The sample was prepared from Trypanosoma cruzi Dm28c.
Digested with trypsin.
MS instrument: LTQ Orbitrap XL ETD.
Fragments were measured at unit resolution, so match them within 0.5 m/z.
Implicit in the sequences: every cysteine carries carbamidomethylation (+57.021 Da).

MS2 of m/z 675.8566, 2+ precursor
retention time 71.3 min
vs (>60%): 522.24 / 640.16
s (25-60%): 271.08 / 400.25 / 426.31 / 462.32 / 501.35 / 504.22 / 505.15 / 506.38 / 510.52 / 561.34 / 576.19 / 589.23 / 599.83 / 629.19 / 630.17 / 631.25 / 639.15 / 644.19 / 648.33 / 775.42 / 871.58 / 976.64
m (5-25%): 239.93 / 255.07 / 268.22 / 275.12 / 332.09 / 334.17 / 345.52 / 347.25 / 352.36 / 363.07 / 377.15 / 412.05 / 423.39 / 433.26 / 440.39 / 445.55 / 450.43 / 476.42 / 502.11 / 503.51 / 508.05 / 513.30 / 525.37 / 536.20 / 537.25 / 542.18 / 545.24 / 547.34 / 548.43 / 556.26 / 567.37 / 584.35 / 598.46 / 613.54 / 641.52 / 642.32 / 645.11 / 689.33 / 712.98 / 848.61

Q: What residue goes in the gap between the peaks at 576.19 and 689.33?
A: The spacing of 113.14 matches leucine or isoleucine (L/I), whose residue mass is 113.08.

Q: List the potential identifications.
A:
#1 (-17.03)-QGYPFLTVSSLR - probable

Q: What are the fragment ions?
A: 332.09 b3; 412.05 b4-NH3; 462.32 y4; 510.52 y9^2; 561.34 y5; 576.19 b5; 689.33 b6; 775.42 y7; 976.64 b9

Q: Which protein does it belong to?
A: Aminopeptidase (TCDM_08696, V5D7P4), residues 463 to 474.

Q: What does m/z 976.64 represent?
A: The peak at m/z 976.64 is b9: the first 9 residues (QGYPFLTVS), charge 1+.